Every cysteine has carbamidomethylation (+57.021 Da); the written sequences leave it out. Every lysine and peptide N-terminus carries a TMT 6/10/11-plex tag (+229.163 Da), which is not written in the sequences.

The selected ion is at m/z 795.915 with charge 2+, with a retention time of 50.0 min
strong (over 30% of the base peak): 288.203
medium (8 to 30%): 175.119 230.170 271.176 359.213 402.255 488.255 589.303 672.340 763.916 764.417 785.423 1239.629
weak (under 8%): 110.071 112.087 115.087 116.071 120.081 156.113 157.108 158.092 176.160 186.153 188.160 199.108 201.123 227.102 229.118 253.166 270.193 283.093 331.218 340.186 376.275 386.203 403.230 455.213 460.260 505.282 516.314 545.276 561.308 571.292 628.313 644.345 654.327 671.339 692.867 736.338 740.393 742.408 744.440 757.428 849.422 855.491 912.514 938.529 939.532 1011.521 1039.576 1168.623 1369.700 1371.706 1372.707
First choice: EQ(+0.98)TM(+15.99)LPELDLR, firm
PTMs: deamidation on Q2 and oxidation on M4
Chemical formula: C65[13C]4H116N15[15N]O24S
Theoretical neutral mass: 1589.8174 Da
Explained intensity: 84%
Backbone bonds with an ion: 9 of 10
Protein: Titin (Ttn, A2ASS6)
Location: 22847-22857
Organism: Mus musculus
Order not fixed by the main ion series: P6-E7
Labelled peaks:
immonium R-NH3: 112.087
y(1)-H2O: 157.108
y(1)-NH3: 158.092
y(1): 175.119
int(PE-CO): 199.108
int(LD-CO): 201.123
int(PE): 227.102
int(LD): 229.118
tag ion: 230.170
y(2)-H2O: 270.193
y(2)-NH3: 271.176
y(2): 288.203
a(1): 331.218
int(LPE): 340.186
b(1): 359.213
y(3)-NH3: 386.203
y(3): 403.230
int(PELD): 455.213
a(2): 460.260
b(2): 488.255
y(4): 516.314
a(3): 561.308
b(3)-H2O: 571.292
b(3): 589.303
b(4)-CH4SO: 672.340
b(4): 736.338
y(6): 742.408
precursor-CH4SO^2: 763.916
precursor-CH4SO^2 13C: 764.417
b(5)-CH4SO: 785.423
b(5): 849.422
y(7): 855.491
y(8)-CH4SO: 938.529
y(8)-CH4SO 13C: 939.532
b(7)-CH4SO: 1011.521
y(9)-CH4SO: 1039.576
y(10)-CH4SO: 1168.623
b(9)-CH4SO: 1239.629

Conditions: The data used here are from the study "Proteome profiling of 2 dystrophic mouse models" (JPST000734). Sample origin: Mus musculus. Conditions of this sample: strain: C57BL/6 background; material: tibialis anterior muscle; health: mixed: healthy and Duchenne muscular dystrophy models; time: 16 weeks of age; multiplexed genotypes: wild type, mdx, mdx52 (3 mice each); fraction: IEF fraction 12. Peptides were generated by digestion with trypsin. Instrument: Q Exactive; fragmentation: HCD.